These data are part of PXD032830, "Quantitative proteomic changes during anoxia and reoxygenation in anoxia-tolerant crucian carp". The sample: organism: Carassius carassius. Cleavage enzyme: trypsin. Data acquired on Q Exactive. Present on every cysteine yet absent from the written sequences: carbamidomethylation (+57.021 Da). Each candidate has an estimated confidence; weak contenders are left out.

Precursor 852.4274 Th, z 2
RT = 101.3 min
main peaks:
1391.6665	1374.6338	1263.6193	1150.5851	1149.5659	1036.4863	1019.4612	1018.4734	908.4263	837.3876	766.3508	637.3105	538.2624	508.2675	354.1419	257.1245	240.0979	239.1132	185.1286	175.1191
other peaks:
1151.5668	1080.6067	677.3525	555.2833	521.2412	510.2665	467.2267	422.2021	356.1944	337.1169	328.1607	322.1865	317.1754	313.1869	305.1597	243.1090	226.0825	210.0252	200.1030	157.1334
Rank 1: LAQQNIQAAEEWFR
Posterior probability: 99%
PTMs: none
Molecular formula: C76H114N22O23
Share of listed intensity explained: 83%
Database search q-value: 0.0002
Order taken from the database: L1-A2
Peak assignments: 1036.4863 y8, 908.4263 y7, 1263.6193 y10, 837.3876 y6, 1019.4612 y8-NH3, 1391.6665 y11, 1149.5659 y9, 508.2675 y3, 637.3105 y4, 766.3508 y5, 175.1191 y1, 1018.4734 y8-H2O, 1374.6338 y11-NH3, 538.2624 b5-NH3, 185.1286 b2, 257.1245 int. QQ, 313.1869 b3, 200.1030 int. AQ, 243.1090 int. QN, 322.1865 y2, 157.1334 a2, 328.1607 int. AQQ, 305.1597 y2-NH3, 555.2833 b5, 356.1944 int. QNI